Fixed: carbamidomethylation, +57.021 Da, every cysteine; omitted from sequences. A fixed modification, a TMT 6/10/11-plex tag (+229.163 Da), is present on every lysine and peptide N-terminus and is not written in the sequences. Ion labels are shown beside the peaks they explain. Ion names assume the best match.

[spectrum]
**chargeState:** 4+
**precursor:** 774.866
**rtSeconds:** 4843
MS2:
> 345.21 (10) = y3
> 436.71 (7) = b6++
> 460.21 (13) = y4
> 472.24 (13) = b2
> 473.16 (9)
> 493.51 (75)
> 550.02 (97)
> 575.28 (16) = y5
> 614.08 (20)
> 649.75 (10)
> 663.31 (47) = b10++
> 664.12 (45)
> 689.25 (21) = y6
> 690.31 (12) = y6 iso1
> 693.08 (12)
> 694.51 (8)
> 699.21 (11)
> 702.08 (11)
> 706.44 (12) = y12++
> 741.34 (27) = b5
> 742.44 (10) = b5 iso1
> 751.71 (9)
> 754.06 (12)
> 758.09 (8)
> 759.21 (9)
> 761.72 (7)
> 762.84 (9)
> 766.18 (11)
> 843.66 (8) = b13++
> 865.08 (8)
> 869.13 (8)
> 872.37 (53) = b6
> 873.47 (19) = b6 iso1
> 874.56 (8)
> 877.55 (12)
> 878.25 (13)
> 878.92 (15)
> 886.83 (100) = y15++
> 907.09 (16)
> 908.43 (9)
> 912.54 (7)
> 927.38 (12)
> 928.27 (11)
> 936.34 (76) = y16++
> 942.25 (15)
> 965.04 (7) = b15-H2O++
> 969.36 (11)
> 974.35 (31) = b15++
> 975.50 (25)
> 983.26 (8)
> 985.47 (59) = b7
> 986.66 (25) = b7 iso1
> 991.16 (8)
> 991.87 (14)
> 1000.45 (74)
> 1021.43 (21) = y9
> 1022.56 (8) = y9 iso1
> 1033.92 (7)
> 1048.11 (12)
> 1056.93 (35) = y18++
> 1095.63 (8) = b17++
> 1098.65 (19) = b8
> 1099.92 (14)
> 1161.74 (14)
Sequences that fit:
#1 IEPGDMLLQVNDMNFENMSNDDAVR (almost certain, 99%)
Chemical formula: C126[13C]4H207N34[15N]O46S3; Share of listed intensity explained: 49%; Backbone bonds with an ion: 15 of 24; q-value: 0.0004; Neutral mass: 3095.435 Da

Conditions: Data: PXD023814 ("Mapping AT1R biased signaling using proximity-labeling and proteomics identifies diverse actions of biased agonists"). The sample under study is from Homo sapiens. The sample: material: cells (streptavidin-enriched proximity-labeled proteins); genotype: doxycycline-inducible AT1R-APEX overexpression; extract: biotin-streptavidin enrichment; method: TMT multiplexed labeling, Orbitrap. Enzyme used for proteolysis: trypsin. Peptide fragmentation: CID. Fragments were measured at unit resolution, so match them within 0.5 m/z.